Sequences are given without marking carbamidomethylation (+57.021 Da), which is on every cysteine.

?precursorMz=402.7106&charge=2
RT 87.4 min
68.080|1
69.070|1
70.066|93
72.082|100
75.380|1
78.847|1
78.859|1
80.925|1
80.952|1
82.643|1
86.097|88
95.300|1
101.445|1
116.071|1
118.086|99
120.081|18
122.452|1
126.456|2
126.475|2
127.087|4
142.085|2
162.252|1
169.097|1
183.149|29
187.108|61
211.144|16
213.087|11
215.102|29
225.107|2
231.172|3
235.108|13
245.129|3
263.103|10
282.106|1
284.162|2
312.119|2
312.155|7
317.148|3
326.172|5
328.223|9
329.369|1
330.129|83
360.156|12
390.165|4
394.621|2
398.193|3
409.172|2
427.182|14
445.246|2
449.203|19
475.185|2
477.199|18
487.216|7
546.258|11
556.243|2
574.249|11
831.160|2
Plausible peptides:
1) DVDFPIV, probability 90%
Modified residues: none
Chemical formula: C38H57N7O12
Monoisotopic mass: 803.4065 Da
Error: +0.2 ppm
Explained intensity: 88%
Cleavages seen: 5 of 6
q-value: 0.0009
From protein: VOC domain-containing protein (SMACR_03010, A0A8S8ZFN0)
Location: 138-144
Cleavage: one end was not made by the enzyme
Matched peaks: [(70.066, "immonium P"), (72.082, "immonium V"), (86.097, "immonium L/I"), (118.086, "y1"), (120.081, "immonium F"), (183.149, "int PI-CO"), (187.108, "a2"), (211.144, "int PI"), (215.102, "b2"), (231.172, "y2"), (235.108, "int DF-CO"), (245.129, "int FP"), (263.103, "int DF"), (312.119, "b3-H2O"), (328.223, "y3"), (330.129, "b3"), (360.156, "int DFP"), (449.203, "a4"), (477.199, "b4"), (546.258, "a5"), (556.243, "b5-H2O"), (574.249, "b5")]

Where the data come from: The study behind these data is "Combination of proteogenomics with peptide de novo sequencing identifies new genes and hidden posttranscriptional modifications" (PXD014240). Taxonomy: Sordaria macrospora. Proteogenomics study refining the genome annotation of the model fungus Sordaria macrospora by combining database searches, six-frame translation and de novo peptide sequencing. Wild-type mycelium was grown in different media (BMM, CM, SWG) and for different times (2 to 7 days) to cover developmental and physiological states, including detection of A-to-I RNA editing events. The sample: strain: R19027 (wild type); genotype: wild type; genome: PRJNA391581; material: mycelium; time: 7 days; medium: BMM liquid medium; method: trypsin digestion, pH 8. The digesting enzyme was trypsin.